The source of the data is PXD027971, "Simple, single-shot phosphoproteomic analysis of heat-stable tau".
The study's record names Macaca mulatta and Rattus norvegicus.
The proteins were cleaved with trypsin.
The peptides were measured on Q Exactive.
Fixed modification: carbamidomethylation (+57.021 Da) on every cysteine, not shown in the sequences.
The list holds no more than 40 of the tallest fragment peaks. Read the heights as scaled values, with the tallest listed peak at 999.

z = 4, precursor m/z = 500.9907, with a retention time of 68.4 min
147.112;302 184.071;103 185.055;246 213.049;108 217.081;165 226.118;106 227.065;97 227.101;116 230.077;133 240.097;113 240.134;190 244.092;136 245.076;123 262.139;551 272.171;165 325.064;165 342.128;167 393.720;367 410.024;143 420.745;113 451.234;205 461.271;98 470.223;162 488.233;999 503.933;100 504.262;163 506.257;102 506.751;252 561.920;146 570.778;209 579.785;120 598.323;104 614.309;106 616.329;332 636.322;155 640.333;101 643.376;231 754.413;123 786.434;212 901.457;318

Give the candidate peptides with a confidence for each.
1. NDEDQKIEQDGIKPEDK (prob. 0.99)

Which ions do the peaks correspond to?
147.11 y1
213.05 b2-NH3
217.08 int DE-CO
227.07 int DE-H2O
227.10 int PE
230.08 b2
244.09 int DQ
245.08 int DE
262.14 y2
342.13 int PED
393.72 y7^2
451.23 y8^2
470.22 y4-H2O
488.23 y4
506.26 y9-H2O^2
506.75 y9-NH3^2
570.78 y10-H2O^2
579.79 y10^2
598.32 y5-H2O
616.33 y5
636.32 y11^2
786.43 y7
901.46 y8

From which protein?
Neuromodulin (EGK_11312, G7MKD0, Macaca mulatta), residues 51 to 67 (other genes whose proteins hold it: 1).

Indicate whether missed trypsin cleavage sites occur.
Cleavage did not occur after K6; the total is 1.